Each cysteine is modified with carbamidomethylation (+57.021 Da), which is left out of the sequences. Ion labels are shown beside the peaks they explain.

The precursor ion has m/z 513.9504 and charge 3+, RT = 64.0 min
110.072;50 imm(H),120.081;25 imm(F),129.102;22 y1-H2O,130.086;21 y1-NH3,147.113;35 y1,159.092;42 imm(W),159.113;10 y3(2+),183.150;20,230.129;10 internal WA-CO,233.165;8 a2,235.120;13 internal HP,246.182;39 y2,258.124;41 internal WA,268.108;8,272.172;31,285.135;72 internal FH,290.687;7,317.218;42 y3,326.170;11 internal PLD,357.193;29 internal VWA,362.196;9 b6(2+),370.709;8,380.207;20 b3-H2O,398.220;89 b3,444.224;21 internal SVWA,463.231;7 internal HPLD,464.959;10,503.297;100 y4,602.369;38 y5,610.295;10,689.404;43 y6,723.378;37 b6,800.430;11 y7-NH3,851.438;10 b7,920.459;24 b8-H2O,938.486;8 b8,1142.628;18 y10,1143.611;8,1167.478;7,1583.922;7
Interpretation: LFHPLDQSVWAVK (confident)
Modified residues: none | Chemical formula: C74H110N18O18 | Mass error: +3.1 ppm | Bond coverage: 8 of 12 | Neutral mass: 1538.829 Da | Order taken from the database: L1-H3, P4-D6

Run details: Derived from Homo sapiens. Proteins were proteolysed with trypsin. Ion dissociation was performed by HCD.